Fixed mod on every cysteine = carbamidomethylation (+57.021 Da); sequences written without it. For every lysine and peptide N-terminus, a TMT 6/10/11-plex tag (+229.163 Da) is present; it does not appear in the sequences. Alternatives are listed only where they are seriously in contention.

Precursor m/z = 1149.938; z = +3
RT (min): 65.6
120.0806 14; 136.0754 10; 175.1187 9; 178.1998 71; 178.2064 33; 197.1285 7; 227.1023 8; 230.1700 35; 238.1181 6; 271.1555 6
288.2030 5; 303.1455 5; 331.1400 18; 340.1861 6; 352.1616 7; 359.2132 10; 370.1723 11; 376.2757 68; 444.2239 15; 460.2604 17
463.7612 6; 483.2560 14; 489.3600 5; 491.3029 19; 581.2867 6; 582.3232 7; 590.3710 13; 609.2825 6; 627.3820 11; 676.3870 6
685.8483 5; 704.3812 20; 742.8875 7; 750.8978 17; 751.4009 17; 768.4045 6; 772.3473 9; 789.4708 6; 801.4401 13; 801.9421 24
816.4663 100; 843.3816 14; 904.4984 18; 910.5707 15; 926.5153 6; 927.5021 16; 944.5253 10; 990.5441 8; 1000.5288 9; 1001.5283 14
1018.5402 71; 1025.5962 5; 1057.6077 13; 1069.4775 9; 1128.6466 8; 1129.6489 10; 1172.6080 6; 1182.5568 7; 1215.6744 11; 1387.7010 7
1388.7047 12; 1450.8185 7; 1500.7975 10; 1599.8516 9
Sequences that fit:
- ETPFLSNPGTNLVFEDEISALQPEVDK: 99%
Elemental formula: C149[13C]8H245N33[15N]2O51
Explained intensity: 59%
Backbone bonds with an ion: 17 of 26
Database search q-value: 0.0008
Precursor neutral mass: 3446.792 Da
Residues the ladder does not order: P3-F4, L5-S6, P8-G9, T10-N11, F14-I18, P23-E24
Explained peaks: 376.2757 = y1; 491.3029 = y2; 590.3710 = y3; 816.4663 = y5; 944.5253 = y6; 1057.6077 = y7; 1128.6466 = y8; 1215.6744 = y9; 359.2132 = b1; 460.2604 = b2; 704.3812 = b4; 904.4984 = b6; 1018.5402 = b7; 1172.6080 = b9; 1387.7010 = b11; 1500.7975 = b12; 1599.8516 = b13; 926.5153 = y6-H2O; 927.5021 = y6-NH3; 463.7612 = y6-H2O^2; 1000.5288 = b7-H2O; 676.3870 = a4; 990.5441 = a7; 227.1023 = internal PE; 370.1723 = internal NPGT; 483.2560 = internal PGTNL; 582.3232 = internal PGTNLV; 120.0806 = imm. F; 230.1700 = intact tag; 1129.6489 = y8 M+1; 1388.7047 = b11 M+1

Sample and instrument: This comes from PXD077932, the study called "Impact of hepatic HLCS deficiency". The sample was prepared from Mus musculus. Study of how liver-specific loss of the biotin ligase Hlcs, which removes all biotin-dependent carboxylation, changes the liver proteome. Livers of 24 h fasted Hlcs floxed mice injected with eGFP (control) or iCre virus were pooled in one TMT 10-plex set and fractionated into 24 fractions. Experimental condition: run type: fraction series; material: liver; genotype: Hlcs floxed; time: 24 h fasted; tmt mix: eGFP-injected control and iCre-injected Hlcs liver knockout; fraction: 1. The peptides result from digestion with trypsin. The instrument was Orbitrap Fusion Lumos, and the fragmentation method was HCD.